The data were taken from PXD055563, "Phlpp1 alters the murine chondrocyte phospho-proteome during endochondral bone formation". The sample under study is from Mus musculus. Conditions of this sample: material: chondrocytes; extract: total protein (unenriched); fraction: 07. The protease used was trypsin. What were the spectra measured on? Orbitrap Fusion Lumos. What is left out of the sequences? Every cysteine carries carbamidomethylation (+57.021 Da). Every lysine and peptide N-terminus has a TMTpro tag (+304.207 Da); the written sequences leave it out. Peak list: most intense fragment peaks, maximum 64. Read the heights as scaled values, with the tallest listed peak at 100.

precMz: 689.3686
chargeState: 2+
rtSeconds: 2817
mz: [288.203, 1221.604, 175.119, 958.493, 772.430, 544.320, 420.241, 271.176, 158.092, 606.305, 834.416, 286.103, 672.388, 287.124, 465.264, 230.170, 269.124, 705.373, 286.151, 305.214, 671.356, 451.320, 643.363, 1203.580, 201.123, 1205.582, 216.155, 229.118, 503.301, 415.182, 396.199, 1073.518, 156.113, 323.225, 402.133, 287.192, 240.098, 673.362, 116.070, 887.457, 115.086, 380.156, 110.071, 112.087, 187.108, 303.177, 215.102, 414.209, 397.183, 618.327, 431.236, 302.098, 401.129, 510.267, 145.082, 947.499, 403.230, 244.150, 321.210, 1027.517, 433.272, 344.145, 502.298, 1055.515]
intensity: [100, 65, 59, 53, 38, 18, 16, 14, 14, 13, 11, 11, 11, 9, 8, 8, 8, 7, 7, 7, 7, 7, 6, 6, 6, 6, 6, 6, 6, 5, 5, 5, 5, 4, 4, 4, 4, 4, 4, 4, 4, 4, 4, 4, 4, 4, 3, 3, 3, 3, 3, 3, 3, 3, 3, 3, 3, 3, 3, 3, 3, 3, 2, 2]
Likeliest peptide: N[Deamidated]ADVELQQR (confidence 99%)
Modified residues: deamidation on N1 | Chemical formula: C51[13C]7H97N15[15N]2O21 | Theoretical neutral mass: 1376.7220 Da | Intensity explained: 42% | Measured neutral mass: 1376.723 Da | Residues the ladder does not order: none
Marked peaks:
112.087	R-NH3 immonium
158.092	y1-NH3
175.119	y1
286.151	y2-NH3
303.177	y2
305.214	whole tag
344.145	int DVE
414.209	y3-NH3
415.182	int ADVE
420.241	b1
431.236	y3
544.320	y4
606.305	b3
673.362	y5
705.373	b4
772.430	y6
834.416	b5
887.457	y7
947.499	b6
958.493	y8